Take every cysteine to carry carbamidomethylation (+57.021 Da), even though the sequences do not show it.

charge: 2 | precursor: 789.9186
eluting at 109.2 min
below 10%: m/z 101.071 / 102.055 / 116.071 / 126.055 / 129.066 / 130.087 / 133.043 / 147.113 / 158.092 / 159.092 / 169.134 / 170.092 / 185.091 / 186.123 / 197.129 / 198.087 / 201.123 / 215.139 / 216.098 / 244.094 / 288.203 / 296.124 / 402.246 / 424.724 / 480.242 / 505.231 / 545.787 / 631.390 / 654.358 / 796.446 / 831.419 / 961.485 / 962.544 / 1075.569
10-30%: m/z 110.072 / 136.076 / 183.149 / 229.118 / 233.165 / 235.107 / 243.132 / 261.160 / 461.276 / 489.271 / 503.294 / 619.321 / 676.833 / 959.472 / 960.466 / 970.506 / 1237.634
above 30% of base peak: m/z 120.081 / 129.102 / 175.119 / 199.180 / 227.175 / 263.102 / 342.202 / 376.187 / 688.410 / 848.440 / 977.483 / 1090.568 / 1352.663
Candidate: LIDFLECGKTNLR (0.99)
PTMs: only the fixed ones; Elemental formula: C69H115N19O21S; Calculated monoisotopic mass: 1577.8236 Da; Mass error: -0.6 ppm; Share of listed intensity explained: 82%; Cleavages seen: 11 of 12; From protein: Probable ATP-dependent RNA helicase DDX5 (DDX5, P17844); Residues: 228-240; Residues whose order the peaks leave open: none
What each peak is: 199.180 a(2) | 977.483 y(8) | 848.440 y(7) | 342.202 b(3) | 120.081 immonium F | 175.119 y(1) | 1090.568 y(9) | 688.410 y(6) | 227.175 b(2) | 263.102 internal-DF | 376.187 internal-IDF | 1352.663 y(11) | 235.107 internal-DF-CO | 503.294 y(4) | 233.165 internal-FL-CO | 1237.634 y(10) | 461.276 a(4) | 489.271 b(4) | 619.321 y(10)++ | 229.118 internal-ID | 261.160 internal-FL | 676.833 y(11)++ | 960.466 y(8)-NH3 | 959.472 y(8)-H2O | 243.132 internal-LE | 288.203 y(2) | 545.787 y(9)++ | 133.043 immonium C(cam) | 631.390 y(5) | 402.246 y(3) | 831.419 y(7)-NH3 | 186.123 internal-GK | 424.724 y(7)++ | 215.139 internal-LE-CO | 480.242 y(8)-H2O++ | 201.123 internal-ID-CO | 198.087 internal-TN-H2O | 102.055 immonium E | 158.092 y(1)-NH3 | 505.231 internal-DFLE | 216.098 internal-TN

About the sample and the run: Sample from Homo sapiens. Recorded for this sample: material: peripheral blood mononuclear cells; treatment: inflammatory stimulation plus dexamethasone; extract: nuclear proteins; method: Q Exactive LC-MS/MS. Protein digestion was performed with trypsin. Fragmentation by HCD.